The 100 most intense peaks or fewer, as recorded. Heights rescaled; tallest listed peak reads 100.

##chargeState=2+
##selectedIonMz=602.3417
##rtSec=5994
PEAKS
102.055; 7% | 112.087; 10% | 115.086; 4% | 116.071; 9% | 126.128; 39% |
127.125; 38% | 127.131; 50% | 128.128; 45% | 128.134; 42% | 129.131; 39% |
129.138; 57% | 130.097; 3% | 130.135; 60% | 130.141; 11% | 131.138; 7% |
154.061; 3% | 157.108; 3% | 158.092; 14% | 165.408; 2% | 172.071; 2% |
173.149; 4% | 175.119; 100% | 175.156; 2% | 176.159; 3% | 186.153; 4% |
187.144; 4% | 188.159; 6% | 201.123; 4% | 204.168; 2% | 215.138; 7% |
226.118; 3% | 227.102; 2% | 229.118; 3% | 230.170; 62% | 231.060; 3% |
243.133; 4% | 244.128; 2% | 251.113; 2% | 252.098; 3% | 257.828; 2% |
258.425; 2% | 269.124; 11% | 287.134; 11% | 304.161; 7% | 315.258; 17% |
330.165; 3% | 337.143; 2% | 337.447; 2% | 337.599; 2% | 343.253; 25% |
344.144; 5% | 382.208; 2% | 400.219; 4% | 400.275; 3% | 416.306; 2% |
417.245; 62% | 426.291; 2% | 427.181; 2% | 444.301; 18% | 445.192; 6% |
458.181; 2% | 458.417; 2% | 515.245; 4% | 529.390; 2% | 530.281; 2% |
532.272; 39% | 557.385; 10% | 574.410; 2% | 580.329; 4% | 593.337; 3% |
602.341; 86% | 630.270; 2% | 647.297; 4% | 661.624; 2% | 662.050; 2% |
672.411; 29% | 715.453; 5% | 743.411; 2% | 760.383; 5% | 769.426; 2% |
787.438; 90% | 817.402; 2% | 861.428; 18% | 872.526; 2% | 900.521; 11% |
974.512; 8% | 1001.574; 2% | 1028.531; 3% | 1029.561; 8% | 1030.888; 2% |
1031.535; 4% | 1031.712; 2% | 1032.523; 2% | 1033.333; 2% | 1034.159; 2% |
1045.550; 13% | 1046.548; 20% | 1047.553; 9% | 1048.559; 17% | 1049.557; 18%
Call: [+229.1629]-LTLDDIER
Match confidence: very strong
Mods: a TMT 6/10/11-plex tag on the N-terminus
Calculated monoisotopic mass: 1202.6710 Da
Error: -1.8 ppm
Intensity explained: 84%
Bonds covered: 7 of 7
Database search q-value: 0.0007
Residues whose order the peaks leave open: none
Peaks accounted for: y1 (175.119) | b5 (787.438) | prec++ (602.341) | y3 (417.245) | whole tag (230.170) | reporter (130.135) | reporter (129.138) | reporter (127.131) | reporter (128.128) | reporter (128.134) | reporter (126.128) | y4 (532.272) | reporter (129.131) | reporter (127.125) | b4 (672.411) | b1 (343.253) | y7 (861.428) | b2 (444.301) | a1 (315.258) | y1-NH3 (158.092) | y2-NH3 (287.134) | reporter (130.141) | b6 (900.521) | imm R-NH3 (112.087) | b3 (557.385) | b7 (1029.561) | reporter (131.138) | imm E (102.055) | int TL (215.138) | y2 (304.161) | int TLDD (445.192) | y6 (760.383) | int LDD (344.144) | int LD-CO (201.123) | y5 (647.297) | int IE (243.133) | y3-NH3 (400.219) | y4-NH3 (515.245) | int TL-CO (187.144) | int LD (229.118) | y1-H2O (157.108) | int TLD (330.165) | prec-H2O++ (593.337) | int DD (231.060) | y5-NH3 (630.270) | b2-H2O (426.291) | b5-H2O (769.426) | a3 (529.390) | a7 (1001.574) | a6 (872.526) | a2 (416.306)

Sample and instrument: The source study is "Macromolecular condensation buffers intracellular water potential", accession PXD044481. Sample species: Mus musculus. Experimental condition: material: primary lung fibroblasts; tmt channels: control, hypoosmotic, hyperosmotic, low temperature, high temperature (duplicates) mixed in one run. Protein cleavage by trypsin. Instrument and fragmentation method: Q Exactive, HCD.